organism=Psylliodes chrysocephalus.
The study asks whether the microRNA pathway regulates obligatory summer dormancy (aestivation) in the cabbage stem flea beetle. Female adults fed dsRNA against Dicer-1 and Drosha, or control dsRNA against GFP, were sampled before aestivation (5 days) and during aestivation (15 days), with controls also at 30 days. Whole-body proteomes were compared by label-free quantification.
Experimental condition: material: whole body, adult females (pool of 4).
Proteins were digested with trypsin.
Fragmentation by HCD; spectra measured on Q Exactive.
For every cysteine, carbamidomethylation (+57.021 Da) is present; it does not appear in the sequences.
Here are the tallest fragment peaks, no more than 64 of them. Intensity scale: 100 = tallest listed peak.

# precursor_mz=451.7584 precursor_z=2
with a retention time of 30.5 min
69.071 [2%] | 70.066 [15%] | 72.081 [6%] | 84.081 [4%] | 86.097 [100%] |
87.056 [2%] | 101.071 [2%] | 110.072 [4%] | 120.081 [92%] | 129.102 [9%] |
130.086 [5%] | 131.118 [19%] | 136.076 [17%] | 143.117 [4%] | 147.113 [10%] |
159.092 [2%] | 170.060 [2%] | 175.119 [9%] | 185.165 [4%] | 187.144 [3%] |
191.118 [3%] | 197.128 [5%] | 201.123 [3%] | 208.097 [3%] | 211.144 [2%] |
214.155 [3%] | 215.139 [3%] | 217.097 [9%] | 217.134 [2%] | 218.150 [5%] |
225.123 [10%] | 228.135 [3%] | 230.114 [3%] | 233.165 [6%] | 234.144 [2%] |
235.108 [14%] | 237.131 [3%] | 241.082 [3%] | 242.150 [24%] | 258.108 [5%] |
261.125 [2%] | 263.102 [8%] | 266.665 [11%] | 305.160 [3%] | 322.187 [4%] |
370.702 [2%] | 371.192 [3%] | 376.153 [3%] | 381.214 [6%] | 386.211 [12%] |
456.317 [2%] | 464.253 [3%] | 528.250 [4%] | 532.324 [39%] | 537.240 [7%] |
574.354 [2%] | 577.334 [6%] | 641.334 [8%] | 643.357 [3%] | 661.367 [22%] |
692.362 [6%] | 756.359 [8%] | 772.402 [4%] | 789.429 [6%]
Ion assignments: 175.119 [y1 +R], 322.187 [y2 +F], 532.324 [y4 +PL], 266.665 [y4 2+], 661.367 [y5 +E], 789.429 [y6 +Q], 242.150 [b2 +IQ], 371.192 [b3 +E], 305.160 [y2-NH3], 643.357 [y5-H2O], 772.402 [y6-NH3], 386.211 [y6-H2O 2+], 225.123 [b2-NH3], 214.155 [a2], 211.144 [internal PL], 230.114 [internal QE-CO], 258.108 [internal QE], 70.066 [Imm-P], 86.097 [Imm-L/I], 101.071 [Imm-Q], 120.081 [Imm-F]
Peptide call: IQEPLFR
Confidence: very likely
Modified residues: none; Molecular formula: C42H67N11O11; Monoisotopic mass: 901.5022 Da; Mass error: +0.1 ppm; Share of listed intensity explained: 63%; Bonds covered: 5 of 6; From protein: Serine/threonine protein phosphatase 2A regulatory subunit (PSYICH_LOCUS8199, A0A9P0D0I6); Organism: Psylliodes chrysocephalus; Measured neutral mass: 901.502 Da; Order not fixed by the main ion series: P4-L5